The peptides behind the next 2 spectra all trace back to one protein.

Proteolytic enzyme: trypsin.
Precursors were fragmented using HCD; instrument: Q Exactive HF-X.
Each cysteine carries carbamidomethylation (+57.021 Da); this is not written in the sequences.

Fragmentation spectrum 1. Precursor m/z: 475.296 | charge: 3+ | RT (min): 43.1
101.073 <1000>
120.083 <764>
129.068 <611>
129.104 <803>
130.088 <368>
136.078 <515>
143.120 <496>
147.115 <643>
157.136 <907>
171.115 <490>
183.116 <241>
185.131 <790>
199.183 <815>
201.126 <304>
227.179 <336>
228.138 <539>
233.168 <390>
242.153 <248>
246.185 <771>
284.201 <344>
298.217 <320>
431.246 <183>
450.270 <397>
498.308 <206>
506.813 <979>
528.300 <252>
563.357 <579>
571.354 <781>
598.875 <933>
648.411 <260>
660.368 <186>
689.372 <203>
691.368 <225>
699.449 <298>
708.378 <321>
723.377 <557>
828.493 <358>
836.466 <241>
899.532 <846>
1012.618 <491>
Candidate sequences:
1. GAVAILAEKPVEVK - 99%
Fragment matches: a2 (101.073); b2 (129.068); y1-H2O (129.104); y1-NH3 (130.088); internal-AV-CO (143.120); y1 (147.115); internal-AI-CO (157.136); internal-AV (171.115); internal-AI (185.131); internal-IL-CO (199.183); internal-IL (227.179); b3 (228.138); internal-AVA (242.153); y2 (246.185); internal-VAI (284.201); internal-AIL (298.217); y8²⁺ (450.270); y9²⁺ (506.813); y10²⁺ (563.357); y5 (571.354); y11²⁺ (598.875); y12²⁺ (648.411); y6 (699.449); y7 (828.493); y8 (899.532); y9 (1012.618)

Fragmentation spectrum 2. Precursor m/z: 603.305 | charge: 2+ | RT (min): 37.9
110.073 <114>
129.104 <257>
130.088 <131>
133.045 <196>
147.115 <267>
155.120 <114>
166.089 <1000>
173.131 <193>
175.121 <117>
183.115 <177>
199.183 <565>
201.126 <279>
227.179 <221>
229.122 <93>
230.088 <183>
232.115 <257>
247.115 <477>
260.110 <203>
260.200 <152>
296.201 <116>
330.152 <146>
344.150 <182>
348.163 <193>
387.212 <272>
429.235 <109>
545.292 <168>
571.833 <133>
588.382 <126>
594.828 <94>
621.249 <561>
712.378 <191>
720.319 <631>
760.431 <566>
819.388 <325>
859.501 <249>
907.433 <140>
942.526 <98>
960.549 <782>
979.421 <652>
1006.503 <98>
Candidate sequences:
1. IICVVGCGGDR - 90%
Fragment matches: immonium C(cam) (133.045); y1 (175.121); a2 (199.183); b2 (227.179); b3 (387.212); y6 (621.249); y7 (720.319); y8 (819.388); y9 (979.421)
Likely also present: VM[Oxidation]TVGDTQLVK, 2+, precursor 603.83. Ions: y1 (147.115); b2 (247.115); b3 (348.163); y5 (588.382); y7 (760.431); y8 (859.501); y9 (960.549)

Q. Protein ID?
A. UDP-N-acetylmuramoyl-L-alanyl-D-glutamate--2,6-diaminopimelate ligase (murE, A0A1D2LWG4, Brochothrix thermosphacta).

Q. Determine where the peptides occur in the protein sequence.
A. GAVAILAEKPVEVK (59-72), IICVVGCGGDR (373-383).

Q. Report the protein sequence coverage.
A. Together they cover 25 out of 488 residues (5%).